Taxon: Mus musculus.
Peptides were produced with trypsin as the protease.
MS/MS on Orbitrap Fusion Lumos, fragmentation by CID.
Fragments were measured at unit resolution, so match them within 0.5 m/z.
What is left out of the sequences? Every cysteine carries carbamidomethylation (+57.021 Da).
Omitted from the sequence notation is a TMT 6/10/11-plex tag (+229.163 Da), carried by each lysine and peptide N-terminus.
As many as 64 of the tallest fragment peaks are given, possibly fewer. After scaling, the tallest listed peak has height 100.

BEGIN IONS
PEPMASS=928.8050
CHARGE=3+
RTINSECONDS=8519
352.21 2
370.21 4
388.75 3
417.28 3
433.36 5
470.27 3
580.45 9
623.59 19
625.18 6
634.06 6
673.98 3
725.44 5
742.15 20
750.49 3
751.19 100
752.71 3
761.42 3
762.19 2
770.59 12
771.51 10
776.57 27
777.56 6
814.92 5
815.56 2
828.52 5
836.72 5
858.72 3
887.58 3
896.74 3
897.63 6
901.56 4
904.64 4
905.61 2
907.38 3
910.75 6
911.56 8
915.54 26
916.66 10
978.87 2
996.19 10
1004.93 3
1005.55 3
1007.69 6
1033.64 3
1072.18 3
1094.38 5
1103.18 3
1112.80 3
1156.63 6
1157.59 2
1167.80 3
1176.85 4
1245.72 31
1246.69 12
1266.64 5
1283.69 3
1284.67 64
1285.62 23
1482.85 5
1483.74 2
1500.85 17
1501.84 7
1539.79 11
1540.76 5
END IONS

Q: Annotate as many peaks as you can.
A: y2 (433.36) | y3 (580.45) | y9^2+ (623.59) | y10^2+ (673.98) | y12-H2O^2+ (742.15) | y12^2+ (751.19) | b14-H2O^2+ (761.42) | b14^2+ (770.59) | y5 (776.57) | y5 isotope (777.56) | y13^2+ (814.92) | b6 (828.52) | y14^2+ (858.72) | y6 (904.64) | y6 isotope (905.61) | b7 (915.54) | b7 isotope (916.66) | b18-H2O^2+ (996.19) | y18^2+ (1007.69) | y7 (1033.64) | b20^2+ (1103.18) | y20^2+ (1112.80) | b10 (1156.63) | b10 isotope (1157.59) | y9 (1245.72) | y9 isotope (1246.69) | b11-H2O (1266.64) | b11 (1284.67) | b11 isotope (1285.62) | y12-H2O (1482.85) | y12-H2O isotope (1483.74) | y12 (1500.85) | y12 isotope (1501.84) | b14 (1539.79) | b14 isotope (1540.76)

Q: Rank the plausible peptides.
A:
1. EDSPLGSPGSQPGTPDEQPVFGK, very strong

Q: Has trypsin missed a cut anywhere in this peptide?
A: The peptide contains none.

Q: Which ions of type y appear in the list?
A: y2, y3, y5, y6, y7, y9, y10, y12, y13, y14, y18 and y20.

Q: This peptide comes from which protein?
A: Ermin (Ermn, Q5EBJ4), residues 221 to 243.